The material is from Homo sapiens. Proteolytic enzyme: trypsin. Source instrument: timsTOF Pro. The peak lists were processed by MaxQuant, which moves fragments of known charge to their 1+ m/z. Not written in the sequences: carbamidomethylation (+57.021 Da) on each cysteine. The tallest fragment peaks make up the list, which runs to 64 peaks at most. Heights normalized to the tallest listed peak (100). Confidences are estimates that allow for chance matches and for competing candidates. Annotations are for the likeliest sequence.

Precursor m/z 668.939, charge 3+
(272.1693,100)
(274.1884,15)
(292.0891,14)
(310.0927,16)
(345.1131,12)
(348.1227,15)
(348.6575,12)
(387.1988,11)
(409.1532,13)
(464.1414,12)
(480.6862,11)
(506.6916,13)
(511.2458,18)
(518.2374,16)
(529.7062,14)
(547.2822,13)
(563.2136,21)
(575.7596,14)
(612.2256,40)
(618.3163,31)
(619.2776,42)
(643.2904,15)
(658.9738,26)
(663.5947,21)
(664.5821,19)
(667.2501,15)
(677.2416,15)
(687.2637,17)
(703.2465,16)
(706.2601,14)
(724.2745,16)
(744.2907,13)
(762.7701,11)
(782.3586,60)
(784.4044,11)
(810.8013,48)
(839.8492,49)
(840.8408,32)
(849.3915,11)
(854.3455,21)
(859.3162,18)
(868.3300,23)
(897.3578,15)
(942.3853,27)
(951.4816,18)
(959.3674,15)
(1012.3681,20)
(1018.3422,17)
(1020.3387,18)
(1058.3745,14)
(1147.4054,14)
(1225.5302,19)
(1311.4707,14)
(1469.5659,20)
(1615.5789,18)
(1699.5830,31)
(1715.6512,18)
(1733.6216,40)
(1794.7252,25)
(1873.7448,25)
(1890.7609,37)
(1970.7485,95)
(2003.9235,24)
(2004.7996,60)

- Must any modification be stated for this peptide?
  None.

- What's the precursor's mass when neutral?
  2003.795 Da = 3 × (m/z − 1.00728).

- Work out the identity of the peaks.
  [(272.1693, "y2"), (2004.7996, "precursor"), (782.3586, "y6"), (839.8492, "y14(2+)"), (619.2776, "y5"), (1733.6216, "b15"), (612.2256, "b11(2+)"), (1890.7609, "y16"), (942.3853, "y7"), (1873.7448, "y16-NH3"), (1469.5659, "b13-H2O"), (1225.5302, "y9"), (1715.6512, "b15-H2O"), (859.3162, "b9-H2O"), (518.2374, "y4"), (897.3578, "y15(2+)"), (348.1227, "int(TMD)"), (744.2907, "b13(2+)"), (387.1988, "y3")]

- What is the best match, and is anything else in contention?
  1. NPDGDSHGPWCYTMDPR [99%]